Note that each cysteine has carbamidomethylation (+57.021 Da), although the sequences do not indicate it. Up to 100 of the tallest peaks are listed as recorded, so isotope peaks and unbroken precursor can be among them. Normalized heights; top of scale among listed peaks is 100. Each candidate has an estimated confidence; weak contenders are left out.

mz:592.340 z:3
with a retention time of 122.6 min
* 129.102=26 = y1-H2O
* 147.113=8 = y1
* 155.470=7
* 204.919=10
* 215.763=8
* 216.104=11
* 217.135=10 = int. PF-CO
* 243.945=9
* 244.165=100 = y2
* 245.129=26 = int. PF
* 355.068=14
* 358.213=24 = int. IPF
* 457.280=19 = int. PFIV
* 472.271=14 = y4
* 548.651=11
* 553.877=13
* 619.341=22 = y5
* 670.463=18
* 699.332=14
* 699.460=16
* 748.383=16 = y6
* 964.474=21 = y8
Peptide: KIPFIVLSEEFIDPK 0.90
PTMs: none
Formula: C86H135N17O23
Calculated mass: 1773.9917 Da
Share of listed intensity explained: 69%
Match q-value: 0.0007
Protein: Vang-like protein 1 (Vangl1, Q80Z96)
Precursor neutral mass: 1773.998 Da
Order not shown by the fragments: K1-L7, S8-E9, I12-D13

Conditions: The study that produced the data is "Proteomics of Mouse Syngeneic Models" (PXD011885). Source species: Mus musculus. Conditions of this sample: strain: LLCsr; tumor type: lung cancer; extract: membrane-enriched fraction. The digest was prepared with trypsin. Spectra were acquired by HCD fragmentation; the instrument was Q Exactive.